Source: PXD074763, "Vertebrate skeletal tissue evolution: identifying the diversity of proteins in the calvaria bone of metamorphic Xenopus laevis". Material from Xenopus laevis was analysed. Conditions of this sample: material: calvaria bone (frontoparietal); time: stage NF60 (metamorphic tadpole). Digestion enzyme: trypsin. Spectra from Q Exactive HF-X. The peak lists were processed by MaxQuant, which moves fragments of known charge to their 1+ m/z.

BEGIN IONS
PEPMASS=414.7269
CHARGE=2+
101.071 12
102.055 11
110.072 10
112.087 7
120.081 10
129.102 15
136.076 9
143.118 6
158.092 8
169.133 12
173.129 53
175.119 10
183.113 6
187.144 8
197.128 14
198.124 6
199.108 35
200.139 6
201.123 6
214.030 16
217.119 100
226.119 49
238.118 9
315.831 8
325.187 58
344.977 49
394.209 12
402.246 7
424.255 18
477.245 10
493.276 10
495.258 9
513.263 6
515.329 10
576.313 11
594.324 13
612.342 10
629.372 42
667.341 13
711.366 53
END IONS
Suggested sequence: VPQVSTPT, 95%
Formula: C36H61N9O13
Monoisotopic mass: 827.4389 Da
Precursor mass error: +0.4 ppm
Explained intensity: 52%
Bonds covered: 4 of 7
Residues whose order the peaks leave open: V1-P2, S5-T6, P7-T8
Peak labels:
m/z 217.12: y2
m/z 197.13: b2
m/z 325.19: b3
m/z 424.26: b4
m/z 102.06: y1-H2O
m/z 199.11: y2-H2O
m/z 711.37: y7-H2O
m/z 493.28: b5-H2O
m/z 594.32: b6-H2O
m/z 169.13: a2
m/z 198.12: int(PQ-CO)
m/z 226.12: int(PQ)
m/z 513.26: int(PQVST)
m/z 101.07: Q immonium